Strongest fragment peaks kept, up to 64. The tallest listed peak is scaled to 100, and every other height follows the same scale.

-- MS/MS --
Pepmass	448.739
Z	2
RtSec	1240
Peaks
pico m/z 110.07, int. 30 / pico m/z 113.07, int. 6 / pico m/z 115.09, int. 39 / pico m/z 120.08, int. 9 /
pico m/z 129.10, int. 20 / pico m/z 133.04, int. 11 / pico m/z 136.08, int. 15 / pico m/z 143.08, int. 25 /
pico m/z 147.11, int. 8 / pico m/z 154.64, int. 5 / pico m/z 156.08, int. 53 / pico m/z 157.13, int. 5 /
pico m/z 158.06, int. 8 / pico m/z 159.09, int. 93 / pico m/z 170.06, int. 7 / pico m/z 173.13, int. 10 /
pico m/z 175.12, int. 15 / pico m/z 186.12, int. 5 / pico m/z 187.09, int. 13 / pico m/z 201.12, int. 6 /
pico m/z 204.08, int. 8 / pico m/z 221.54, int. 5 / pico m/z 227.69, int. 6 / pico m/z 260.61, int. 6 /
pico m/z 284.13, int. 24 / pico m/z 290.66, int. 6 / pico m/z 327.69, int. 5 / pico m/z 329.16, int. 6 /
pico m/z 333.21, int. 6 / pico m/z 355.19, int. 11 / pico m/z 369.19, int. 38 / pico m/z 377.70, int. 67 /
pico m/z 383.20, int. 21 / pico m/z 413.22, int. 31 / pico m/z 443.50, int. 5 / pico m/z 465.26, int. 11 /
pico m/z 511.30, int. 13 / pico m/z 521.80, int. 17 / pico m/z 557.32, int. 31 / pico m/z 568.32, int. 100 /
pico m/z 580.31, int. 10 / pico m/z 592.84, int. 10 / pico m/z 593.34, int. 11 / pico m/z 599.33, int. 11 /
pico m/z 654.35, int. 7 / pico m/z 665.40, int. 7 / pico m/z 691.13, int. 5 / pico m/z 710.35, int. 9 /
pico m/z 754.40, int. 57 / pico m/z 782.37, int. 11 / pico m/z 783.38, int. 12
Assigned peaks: 156.08 (y1 +H), 284.13 (y3 +GA), 383.20 (y4 +V), 511.30 (y5 +K), 568.32 (y6 +G), 754.40 (y7 +W), 377.70 (y7^2), 413.22 (y8^2 +A), 143.08 (b2 +AA), 329.16 (b3 +W), 369.19 (y7-NH3^2), 115.09 (a2), 186.12 (int. GK), 110.07 (imm. H), 159.09 (imm. W)
Putative peptide: AAWGKVGAH, probability 99%
Modifications: none
Share of listed intensity explained: 63%
Protein match: Hemoglobin subunit alpha (HBA1, P69905)
Taxon: Homo sapiens
Neutral mass: 895.463 Da

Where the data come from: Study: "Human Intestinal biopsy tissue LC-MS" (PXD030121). Organism: Homo sapiens. Sample details: material: colon biopsy tissue; clinical group: severe ulcerative colitis; treatment: none (no infliximab history). Proteins were subjected to digestion with trypsin. Instrument: Orbitrap Exploris 480; fragmentation: HCD.